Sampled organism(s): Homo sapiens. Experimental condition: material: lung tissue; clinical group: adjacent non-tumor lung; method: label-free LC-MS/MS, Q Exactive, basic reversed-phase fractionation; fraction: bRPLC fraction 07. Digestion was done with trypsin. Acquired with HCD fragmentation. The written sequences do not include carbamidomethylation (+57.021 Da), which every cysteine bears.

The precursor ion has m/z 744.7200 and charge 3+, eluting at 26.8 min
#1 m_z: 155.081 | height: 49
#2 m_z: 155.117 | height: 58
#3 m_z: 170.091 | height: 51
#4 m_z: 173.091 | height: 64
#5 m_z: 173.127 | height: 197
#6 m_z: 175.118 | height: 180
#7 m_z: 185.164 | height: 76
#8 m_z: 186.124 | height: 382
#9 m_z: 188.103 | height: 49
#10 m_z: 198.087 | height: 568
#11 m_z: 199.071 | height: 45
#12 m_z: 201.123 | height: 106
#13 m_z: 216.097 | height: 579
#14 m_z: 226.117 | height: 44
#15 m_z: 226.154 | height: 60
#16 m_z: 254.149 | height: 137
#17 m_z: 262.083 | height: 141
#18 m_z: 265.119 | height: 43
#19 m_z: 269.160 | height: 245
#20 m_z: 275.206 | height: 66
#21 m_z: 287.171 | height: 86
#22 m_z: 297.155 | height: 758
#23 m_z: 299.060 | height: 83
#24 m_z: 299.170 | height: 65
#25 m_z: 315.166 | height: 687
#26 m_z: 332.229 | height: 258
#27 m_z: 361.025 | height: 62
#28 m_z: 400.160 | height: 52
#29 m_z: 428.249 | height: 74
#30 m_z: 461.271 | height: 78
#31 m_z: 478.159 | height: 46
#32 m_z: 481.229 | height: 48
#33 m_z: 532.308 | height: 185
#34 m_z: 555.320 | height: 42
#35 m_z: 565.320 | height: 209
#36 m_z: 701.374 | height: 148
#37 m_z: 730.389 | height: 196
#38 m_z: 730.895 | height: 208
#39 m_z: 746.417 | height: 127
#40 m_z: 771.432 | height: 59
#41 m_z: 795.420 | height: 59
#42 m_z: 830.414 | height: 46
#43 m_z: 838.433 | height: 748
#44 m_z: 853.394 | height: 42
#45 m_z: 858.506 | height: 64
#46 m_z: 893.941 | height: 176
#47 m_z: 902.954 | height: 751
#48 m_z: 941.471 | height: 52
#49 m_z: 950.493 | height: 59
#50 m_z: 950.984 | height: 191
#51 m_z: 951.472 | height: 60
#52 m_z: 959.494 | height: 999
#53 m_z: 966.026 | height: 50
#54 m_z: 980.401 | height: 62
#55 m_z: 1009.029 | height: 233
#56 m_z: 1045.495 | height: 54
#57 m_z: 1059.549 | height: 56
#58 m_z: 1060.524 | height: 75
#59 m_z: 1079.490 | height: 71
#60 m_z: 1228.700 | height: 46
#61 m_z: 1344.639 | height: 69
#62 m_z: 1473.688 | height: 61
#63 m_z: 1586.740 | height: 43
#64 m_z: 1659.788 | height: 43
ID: [+43.0058]-ATVLESEGTRESAINVAEGKK
ID confidence: 0.99
Modified residues: carbamylation on the N-terminus
Calculated mass: 2231.1394 Da
Mass error: -0.5 ppm
Bonds covered: 11 of 20
Protein match: Stomatin-like protein 2, mitochondrial (STOML2, Q9UJZ1)
Species: Homo sapiens
Observed mass: 2231.138 Da
Order not fixed by the main ion series: S6-E7, G8-A13, I14-V16
Labelled peaks: {"275.206": "y2", "332.229": "y3", "461.271": "y4", "532.308": "y5", "858.506": "y8", "730.389": "y14^2", "838.433": "y16^2", "902.954": "y17^2", "959.494": "y18^2", "1009.029": "y19^2", "1059.549": "y20^2", "216.097": "b2", "315.166": "b3", "428.249": "b4", "893.941": "y17-H2O^2", "950.493": "y18-H2O^2", "198.087": "b2-H2O", "297.155": "b3-H2O", "188.103": "a2", "287.171": "a3", "173.127": "int TV-CO", "186.124": "int GK", "201.123": "int TV", "299.170": "int AIN", "730.895": "y14^2 13C"}